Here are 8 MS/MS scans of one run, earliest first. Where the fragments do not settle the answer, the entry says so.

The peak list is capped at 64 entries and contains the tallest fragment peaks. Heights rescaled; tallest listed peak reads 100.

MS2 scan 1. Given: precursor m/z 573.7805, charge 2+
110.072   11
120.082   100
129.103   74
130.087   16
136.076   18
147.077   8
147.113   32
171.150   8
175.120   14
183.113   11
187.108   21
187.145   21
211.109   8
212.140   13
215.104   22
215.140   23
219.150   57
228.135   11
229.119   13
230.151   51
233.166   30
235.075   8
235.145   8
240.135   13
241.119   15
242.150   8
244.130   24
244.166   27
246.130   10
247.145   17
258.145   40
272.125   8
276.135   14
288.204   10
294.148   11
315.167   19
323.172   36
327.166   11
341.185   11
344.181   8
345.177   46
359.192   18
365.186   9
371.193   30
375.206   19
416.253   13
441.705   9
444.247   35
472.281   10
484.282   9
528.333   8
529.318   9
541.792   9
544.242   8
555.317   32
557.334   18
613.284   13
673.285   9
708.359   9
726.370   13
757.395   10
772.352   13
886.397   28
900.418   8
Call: VFQVEYAM[Dioxidation]K
Certainty: 0.75
Ion assignments:
110.072   11 unknown
120.082   100 immonium F
129.103   74 y1-H2O
130.087   16 y1-NH3
136.076   18 immonium Y
147.077   8 unknown
147.113   32 y1
171.150   8 unknown
175.120   14 unknown
183.113   11 unknown
187.108   21 unknown
187.145   21 unknown
211.109   8 unknown
212.140   13 unknown
215.104   22 unknown
215.140   23 unknown
219.150   57 a2
228.135   11 unknown
229.119   13 unknown
230.151   51 unknown
233.166   30 unknown
235.075   8 unknown
235.145   8 unknown
240.135   13 unknown
241.119   15 unknown
242.150   8 unknown
244.130   24 unknown
244.166   27 unknown
246.130   10 unknown
247.145   17 b2
258.145   40 unknown
272.125   8 unknown
276.135   14 unknown
288.204   10 unknown
294.148   11 unknown
315.167   19 unknown
323.172   36 unknown
327.166   11 unknown
341.185   11 unknown
344.181   8 unknown
345.177   46 unknown
359.192   18 unknown
365.186   9 unknown
371.193   30 unknown
375.206   19 b3
416.253   13 unknown
441.705   9 y7-H2O^2+
444.247   35 unknown
472.281   10 unknown
484.282   9 unknown
528.333   8 unknown
529.318   9 unknown
541.792   9 unknown
544.242   8 y4
555.317   32 unknown
557.334   18 unknown
613.284   13 unknown
673.285   9 y5
708.359   9 unknown
726.370   13 unknown
757.395   10 unknown
772.352   13 y6
886.397   28 unknown
900.418   8 y7

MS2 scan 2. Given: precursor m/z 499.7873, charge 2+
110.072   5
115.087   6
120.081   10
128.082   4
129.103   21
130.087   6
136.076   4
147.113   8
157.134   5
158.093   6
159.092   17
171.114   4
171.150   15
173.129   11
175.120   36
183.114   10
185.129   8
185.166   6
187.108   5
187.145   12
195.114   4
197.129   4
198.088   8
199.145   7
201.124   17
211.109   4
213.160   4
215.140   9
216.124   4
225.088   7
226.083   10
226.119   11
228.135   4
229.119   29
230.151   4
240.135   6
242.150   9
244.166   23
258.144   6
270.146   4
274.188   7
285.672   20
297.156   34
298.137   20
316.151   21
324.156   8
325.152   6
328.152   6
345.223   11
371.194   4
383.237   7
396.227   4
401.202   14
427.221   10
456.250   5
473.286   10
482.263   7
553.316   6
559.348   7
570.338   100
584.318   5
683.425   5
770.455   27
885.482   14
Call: LDSLPQAVR
Certainty: 0.99
Precursor mass error: +4.4 ppm
Organism: Homo sapiens
Stretches of unproven order: none
Ion assignments:
110.072   5 unknown
115.087   6 unknown
120.081   10 unknown
128.082   4 unknown
129.103   21 unknown
130.087   6 unknown
136.076   4 unknown
147.113   8 unknown
157.134   5 unknown
158.093   6 y1-NH3
159.092   17 unknown
171.114   4 AV internal
171.150   15 unknown
173.129   11 unknown
175.120   36 y1
183.114   10 unknown
185.129   8 unknown
185.166   6 unknown
187.108   5 unknown
187.145   12 unknown
195.114   4 unknown
197.129   4 unknown
198.088   8 unknown
199.145   7 unknown
201.124   17 a2
211.109   4 b2-H2O
213.160   4 unknown
215.140   9 unknown
216.124   4 unknown
225.088   7 unknown
226.083   10 unknown
226.119   11 PQ internal
228.135   4 unknown
229.119   29 b2
230.151   4 unknown
240.135   6 unknown
242.150   9 unknown
244.166   23 unknown
258.144   6 unknown
270.146   4 unknown
274.188   7 y2
285.672   20 y5^2+
297.156   34 PQA internal
298.137   20 unknown
316.151   21 b3
324.156   8 unknown
325.152   6 unknown
328.152   6 unknown
345.223   11 y3
371.194   4 unknown
383.237   7 unknown
396.227   4 PQAV internal
401.202   14 unknown
427.221   10 unknown
456.250   5 unknown
473.286   10 y4
482.263   7 unknown
553.316   6 y5-NH3
559.348   7 unknown
570.338   100 y5
584.318   5 unknown
683.425   5 y6
770.455   27 y7
885.482   14 y8

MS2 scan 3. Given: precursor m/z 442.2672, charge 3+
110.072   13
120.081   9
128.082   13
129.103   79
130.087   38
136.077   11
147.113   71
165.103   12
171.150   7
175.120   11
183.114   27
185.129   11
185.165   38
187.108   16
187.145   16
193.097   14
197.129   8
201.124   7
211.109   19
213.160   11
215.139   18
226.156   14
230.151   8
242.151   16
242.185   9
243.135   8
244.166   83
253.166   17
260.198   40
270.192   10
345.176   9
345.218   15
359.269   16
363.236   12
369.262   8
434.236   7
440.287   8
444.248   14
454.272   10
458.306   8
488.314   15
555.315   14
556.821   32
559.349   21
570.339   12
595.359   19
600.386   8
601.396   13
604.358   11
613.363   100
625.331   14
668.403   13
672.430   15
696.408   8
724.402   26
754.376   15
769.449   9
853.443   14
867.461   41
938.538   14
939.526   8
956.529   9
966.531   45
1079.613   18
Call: VIREPKP[Oxidation]RSAR
Certainty: 0.60
Other contenders: VIREP[Oxidation]KPRSAR (0.10); LRANPRLANATK (0.05)
Ion assignments, taking the likeliest candidate:
110.072   13 unknown
120.081   9 unknown
128.082   13 unknown
129.103   79 unknown
130.087   38 unknown
136.077   11 unknown
147.113   71 unknown
165.103   12 unknown
171.150   7 unknown
175.120   11 y1
183.114   27 unknown
185.129   11 unknown
185.165   38 a2
187.108   16 unknown
187.145   16 unknown
193.097   14 unknown
197.129   8 unknown
201.124   7 unknown
211.109   19 unknown
213.160   11 b2
215.139   18 unknown
226.156   14 unknown
230.151   8 unknown
242.151   16 unknown
242.185   9 unknown
243.135   8 unknown
244.166   83 unknown
253.166   17 unknown
260.198   40 unknown
270.192   10 unknown
345.176   9 unknown
345.218   15 unknown
359.269   16 unknown
363.236   12 unknown
369.262   8 b3
434.236   7 unknown
440.287   8 unknown
444.248   14 unknown
454.272   10 unknown
458.306   8 unknown
488.314   15 unknown
555.315   14 unknown
556.821   32 y9^2+
559.349   21 unknown
570.339   12 unknown
595.359   19 b5
600.386   8 unknown
601.396   13 unknown
604.358   11 y10-H2O^2+
613.363   100 y10^2+
625.331   14 unknown
668.403   13 unknown
672.430   15 unknown
696.408   8 unknown
724.402   26 unknown
754.376   15 unknown
769.449   9 unknown
853.443   14 unknown
867.461   41 unknown
938.538   14 unknown
939.526   8 unknown
956.529   9 y8
966.531   45 unknown
1079.613   18 unknown

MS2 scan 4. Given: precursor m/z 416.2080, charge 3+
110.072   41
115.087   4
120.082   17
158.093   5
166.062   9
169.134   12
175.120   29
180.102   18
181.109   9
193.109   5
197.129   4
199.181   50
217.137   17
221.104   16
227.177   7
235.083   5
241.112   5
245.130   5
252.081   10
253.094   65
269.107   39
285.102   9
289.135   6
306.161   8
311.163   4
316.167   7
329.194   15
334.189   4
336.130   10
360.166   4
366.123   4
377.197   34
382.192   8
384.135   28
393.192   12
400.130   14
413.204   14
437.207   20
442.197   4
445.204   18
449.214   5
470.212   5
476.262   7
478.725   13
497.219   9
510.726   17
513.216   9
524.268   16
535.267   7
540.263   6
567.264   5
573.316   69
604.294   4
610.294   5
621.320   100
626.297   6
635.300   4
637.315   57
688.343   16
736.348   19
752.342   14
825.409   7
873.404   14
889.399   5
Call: IIM[Oxidation]HDPFAMR
Certainty: 0.85
Other contenders: IIMH[Oxidation]DPFAMR (0.10)
Precursor mass error: +1.9 ppm
Stretches of unproven order: none
Ion assignments, taking the likeliest candidate:
110.072   41 immonium H
115.087   4 unknown
120.082   17 immonium F
158.093   5 y1-NH3
166.062   9 unknown
169.134   12 unknown
175.120   29 y1
180.102   18 unknown
181.109   9 unknown
193.109   5 unknown
197.129   4 unknown
199.181   50 a2
217.137   17 unknown
221.104   16 unknown
227.177   7 b2
235.083   5 unknown
241.112   5 unknown
245.130   5 unknown
252.081   10 unknown
253.094   65 unknown
269.107   39 unknown
285.102   9 unknown
289.135   6 y2-NH3
306.161   8 y2
311.163   4 y5^2+
316.167   7 PFA internal
329.194   15 unknown
334.189   4 unknown
336.130   10 unknown
360.166   4 unknown
366.123   4 unknown
377.197   34 y3
382.192   8 unknown
384.135   28 unknown
393.192   12 unknown
400.130   14 M[Oxidation]HD internal
413.204   14 unknown
437.207   20 y7^2+
442.197   4 unknown
445.204   18 unknown
449.214   5 unknown
470.212   5 unknown
476.262   7 unknown
478.725   13 y8-CH4SO^2+
497.219   9 HDPF internal
510.726   17 y8^2+
513.216   9 IM[Oxidation]HD internal
524.268   16 y4
535.267   7 y9-CH4SO^2+
540.263   6 unknown
567.264   5 y9^2+
573.316   69 unknown
604.294   4 y5-NH3
610.294   5 unknown
621.320   100 y5
626.297   6 b5
635.300   4 unknown
637.315   57 unknown
688.343   16 unknown
736.348   19 y6
752.342   14 unknown
825.409   7 unknown
873.404   14 y7
889.399   5 unknown

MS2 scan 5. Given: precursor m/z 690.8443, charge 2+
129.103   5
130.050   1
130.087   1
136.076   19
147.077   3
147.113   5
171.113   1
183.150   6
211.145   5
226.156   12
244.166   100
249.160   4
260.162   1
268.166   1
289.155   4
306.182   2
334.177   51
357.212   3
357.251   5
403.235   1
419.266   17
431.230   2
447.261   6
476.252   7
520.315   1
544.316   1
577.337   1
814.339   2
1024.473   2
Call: C[Carbamidomethyl]LHSVGC[Carbamidomethyl]PLPLQ
Certainty: 0.85
Precursor mass error: +3.7 ppm
Organism: Homo sapiens
Stretches of unproven order: C1-C7, P8-L9
Ion assignments:
129.103   5 unknown
130.050   1 y1-NH3
130.087   1 unknown
136.076   19 unknown
147.077   3 y1
147.113   5 unknown
171.113   1 unknown
183.150   6 unknown
211.145   5 unknown
226.156   12 unknown
244.166   100 unknown
249.160   4 unknown
260.162   1 y2
268.166   1 unknown
289.155   4 unknown
306.182   2 unknown
334.177   51 unknown
357.212   3 y3
357.251   5 unknown
403.235   1 unknown
419.266   17 unknown
431.230   2 unknown
447.261   6 unknown
476.252   7 unknown
520.315   1 unknown
544.316   1 unknown
577.337   1 unknown
814.339   2 b7
1024.473   2 b9

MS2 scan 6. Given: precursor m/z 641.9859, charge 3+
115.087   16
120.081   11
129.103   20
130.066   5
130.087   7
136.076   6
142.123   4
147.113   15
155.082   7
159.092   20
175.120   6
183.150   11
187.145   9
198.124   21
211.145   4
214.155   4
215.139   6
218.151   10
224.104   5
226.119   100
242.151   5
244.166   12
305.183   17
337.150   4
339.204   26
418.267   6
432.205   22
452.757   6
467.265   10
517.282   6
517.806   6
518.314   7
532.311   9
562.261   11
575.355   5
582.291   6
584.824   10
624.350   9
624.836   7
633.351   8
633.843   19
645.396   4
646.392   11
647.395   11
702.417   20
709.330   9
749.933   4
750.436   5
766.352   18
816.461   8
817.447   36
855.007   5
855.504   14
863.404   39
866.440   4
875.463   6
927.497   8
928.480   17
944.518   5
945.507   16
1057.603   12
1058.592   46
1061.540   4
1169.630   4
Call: DKEGK[Carbamidomethyl]FLWPGFGENSR
Certainty: 0.20
Other contenders: DK[Carbamidomethyl]EGKFLWPGFGENSR (0.10)
Ion assignments, taking the likeliest candidate:
115.087   16 unknown
120.081   11 immonium F
129.103   20 unknown
130.066   5 unknown
130.087   7 unknown
136.076   6 unknown
142.123   4 unknown
147.113   15 unknown
155.082   7 unknown
159.092   20 immonium W
175.120   6 y1
183.150   11 unknown
187.145   9 unknown
198.124   21 unknown
211.145   4 unknown
214.155   4 unknown
215.139   6 unknown
218.151   10 unknown
224.104   5 unknown
226.119   100 b2-H2O
242.151   5 unknown
244.166   12 unknown
305.183   17 unknown
337.150   4 unknown
339.204   26 unknown
418.267   6 unknown
432.205   22 y8^2+
452.757   6 unknown
467.265   10 unknown
517.282   6 unknown
517.806   6 unknown
518.314   7 unknown
532.311   9 unknown
562.261   11 y5
575.355   5 unknown
582.291   6 unknown
584.824   10 unknown
624.350   9 unknown
624.836   7 unknown
633.351   8 unknown
633.843   19 unknown
645.396   4 unknown
646.392   11 unknown
647.395   11 unknown
702.417   20 unknown
709.330   9 y6
749.933   4 unknown
750.436   5 unknown
766.352   18 y7
816.461   8 unknown
817.447   36 unknown
855.007   5 unknown
855.504   14 unknown
863.404   39 y8
866.440   4 unknown
875.463   6 b7
927.497   8 unknown
928.480   17 unknown
944.518   5 unknown
945.507   16 unknown
1057.603   12 unknown
1058.592   46 unknown
1061.540   4 b8
1169.630   4 unknown

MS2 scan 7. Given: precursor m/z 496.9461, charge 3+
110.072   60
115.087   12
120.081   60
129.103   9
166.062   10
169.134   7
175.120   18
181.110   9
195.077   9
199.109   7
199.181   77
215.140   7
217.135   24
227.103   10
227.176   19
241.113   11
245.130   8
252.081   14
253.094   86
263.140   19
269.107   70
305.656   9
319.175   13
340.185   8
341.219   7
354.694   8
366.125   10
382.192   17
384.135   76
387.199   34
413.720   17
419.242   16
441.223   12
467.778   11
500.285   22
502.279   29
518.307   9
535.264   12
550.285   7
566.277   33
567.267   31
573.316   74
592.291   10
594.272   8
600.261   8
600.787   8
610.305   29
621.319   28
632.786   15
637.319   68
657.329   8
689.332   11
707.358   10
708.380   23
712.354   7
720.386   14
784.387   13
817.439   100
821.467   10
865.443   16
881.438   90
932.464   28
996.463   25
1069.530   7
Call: NPELTLIAHLPDR
Certainty: 0.90
Precursor mass error: +4.6 ppm
Organism: Homo sapiens
Stretches of unproven order: N1-L4, P11-D12
Ion assignments:
110.072   60 immonium H
115.087   12 unknown
120.081   60 unknown
129.103   9 unknown
166.062   10 unknown
169.134   7 unknown
175.120   18 y1
181.110   9 unknown
195.077   9 b2-NH3
199.109   7 unknown
199.181   77 unknown
215.140   7 unknown
217.135   24 unknown
227.103   10 unknown
227.176   19 unknown
241.113   11 unknown
245.130   8 unknown
252.081   14 unknown
253.094   86 unknown
263.140   19 unknown
269.107   70 unknown
305.656   9 unknown
319.175   13 y5^2+
340.185   8 unknown
341.219   7 unknown
354.694   8 y6^2+
366.125   10 unknown
382.192   17 unknown
384.135   76 unknown
387.199   34 y3
413.720   17 unknown
419.242   16 unknown
441.223   12 unknown
467.778   11 y8^2+
500.285   22 y4
502.279   29 unknown
518.307   9 y9^2+
535.264   12 unknown
550.285   7 unknown
566.277   33 unknown
567.267   31 unknown
573.316   74 unknown
592.291   10 unknown
594.272   8 unknown
600.261   8 unknown
600.787   8 unknown
610.305   29 unknown
621.319   28 unknown
632.786   15 unknown
637.319   68 unknown
657.329   8 unknown
689.332   11 unknown
707.358   10 unknown
708.380   23 y6
712.354   7 unknown
720.386   14 unknown
784.387   13 unknown
817.439   100 unknown
821.467   10 y7
865.443   16 unknown
881.438   90 unknown
932.464   28 unknown
996.463   25 unknown
1069.530   7 unknown

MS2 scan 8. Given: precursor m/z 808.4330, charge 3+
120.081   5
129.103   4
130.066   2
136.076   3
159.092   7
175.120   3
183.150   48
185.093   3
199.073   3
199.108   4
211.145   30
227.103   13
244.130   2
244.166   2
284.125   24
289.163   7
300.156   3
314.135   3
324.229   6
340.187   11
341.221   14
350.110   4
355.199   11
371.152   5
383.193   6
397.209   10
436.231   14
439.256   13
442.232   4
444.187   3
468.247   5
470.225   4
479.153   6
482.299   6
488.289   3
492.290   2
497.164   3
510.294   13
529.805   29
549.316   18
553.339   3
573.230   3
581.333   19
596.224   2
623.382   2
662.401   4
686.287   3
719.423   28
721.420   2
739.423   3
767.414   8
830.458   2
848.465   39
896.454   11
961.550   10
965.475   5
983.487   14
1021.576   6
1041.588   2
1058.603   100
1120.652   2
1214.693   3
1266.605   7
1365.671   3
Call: PIIDAAWESPEGVPIEGIIFGGR
Certainty: 0.99
Precursor mass error: +9.9 ppm
Organism: Homo sapiens
Stretches of unproven order: P1-I2, P10-E11
Ion assignments:
120.081   5 immonium F
129.103   4 unknown
130.066   2 unknown
136.076   3 unknown
159.092   7 immonium W
175.120   3 y1
183.150   48 a2
185.093   3 SP internal
199.073   3 unknown
199.108   4 PE-CO internal
211.145   30 b2
227.103   13 PE internal
244.130   2 unknown
244.166   2 unknown
284.125   24 PEG internal
289.163   7 y3
300.156   3 IDA internal
314.135   3 ESP internal
324.229   6 b3
340.187   11 PIE internal
341.221   14 unknown
350.110   4 unknown
355.199   11 unknown
371.152   5 unknown
383.193   6 PEGV internal
397.209   10 PIEG internal
436.231   14 y4
439.256   13 b4
442.232   4 unknown
444.187   3 DAAW internal
468.247   5 unknown
470.225   4 unknown
479.153   6 unknown
482.299   6 a5
488.289   3 unknown
492.290   2 unknown
497.164   3 unknown
510.294   13 b5
529.805   29 y10^2+
549.316   18 y5
553.339   3 a6
573.230   3 unknown
581.333   19 b6
596.224   2 unknown
623.382   2 PIEGII internal
662.401   4 y6
686.287   3 unknown
719.423   28 y7
721.420   2 unknown
739.423   3 unknown
767.414   8 b7
830.458   2 y8-H2O
848.465   39 y8
896.454   11 b8
961.550   10 y9
965.475   5 b9-H2O
983.487   14 b9
1021.576   6 unknown
1041.588   2 unknown
1058.603   100 y10
1120.652   2 unknown
1214.693   3 y12
1266.605   7 b12
1365.671   3 b13

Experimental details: Sampled organism(s): Homo sapiens. Proteins were digested with trypsin. MS2 spectra: HCD, acquired on Q Exactive.